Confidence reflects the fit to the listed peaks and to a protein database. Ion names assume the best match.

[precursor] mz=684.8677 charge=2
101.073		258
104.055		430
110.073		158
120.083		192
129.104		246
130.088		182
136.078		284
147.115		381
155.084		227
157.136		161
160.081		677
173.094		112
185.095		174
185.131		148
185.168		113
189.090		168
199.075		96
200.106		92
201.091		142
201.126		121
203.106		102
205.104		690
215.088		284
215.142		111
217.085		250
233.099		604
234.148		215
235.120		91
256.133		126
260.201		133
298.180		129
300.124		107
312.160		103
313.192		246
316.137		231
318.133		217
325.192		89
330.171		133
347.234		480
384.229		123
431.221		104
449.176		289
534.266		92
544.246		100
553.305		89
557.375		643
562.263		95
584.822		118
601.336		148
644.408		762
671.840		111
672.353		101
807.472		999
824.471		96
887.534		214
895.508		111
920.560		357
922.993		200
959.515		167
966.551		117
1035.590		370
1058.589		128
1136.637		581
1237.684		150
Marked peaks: 104.055 [immonium M], 129.104 [y_1-H2O], 130.088 [y_1-NH3], 136.078 [immonium Y], 147.115 [y_1], 185.095 [int. SP], 189.090 [int. TD-CO], 199.075 [int. TD-H2O], 201.126 [int. IS], 203.106 [int. TT], 205.104 [a_2], 215.088 [b_2-H2O], 217.085 [int. TD], 233.099 [b_2], 260.201 [y_2], 298.180 [int. SPI], 300.124 [int. TTD-H2O], 312.160 [int. TDL-H2O], 316.137 [b_3-H2O], 318.133 [int. TTD], 330.171 [int. TDL], 347.234 [y_3], 431.221 [int. TTDL], 449.176 [b_4], 534.266 [a_5], 544.246 [b_5-H2O], 557.375 [y_5], 562.263 [b_5], 644.408 [y_6], 807.472 [y_7], 920.560 [y_8], 1035.590 [y_9], 1136.637 [y_10], 1237.684 [y_11]
Top candidate: MTTDLYSPISIK (confidence 99%)
PTMs: none | Elemental formula: C61H101N13O20S | Calculated monoisotopic mass: 1367.7007 Da | Protein match: NADH:flavin oxidoreductase/NADH oxidase (yqjM, A0A1D2KKF0) | Residues: 1-12 | Organism: Brochothrix thermosphacta

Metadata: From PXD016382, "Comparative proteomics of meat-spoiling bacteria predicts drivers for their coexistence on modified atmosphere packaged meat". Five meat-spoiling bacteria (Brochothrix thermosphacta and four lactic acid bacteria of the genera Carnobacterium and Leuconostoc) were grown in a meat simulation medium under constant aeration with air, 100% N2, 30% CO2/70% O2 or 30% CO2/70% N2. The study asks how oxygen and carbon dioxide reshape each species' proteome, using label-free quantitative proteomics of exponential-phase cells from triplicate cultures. The sample: material: bacterial cells; medium: meat simulation medium; time: exponential growth phase. The proteins were cleaved with trypsin. Tandem mass spectra were obtained on Q Exactive HF-X by means of HCD fragmentation.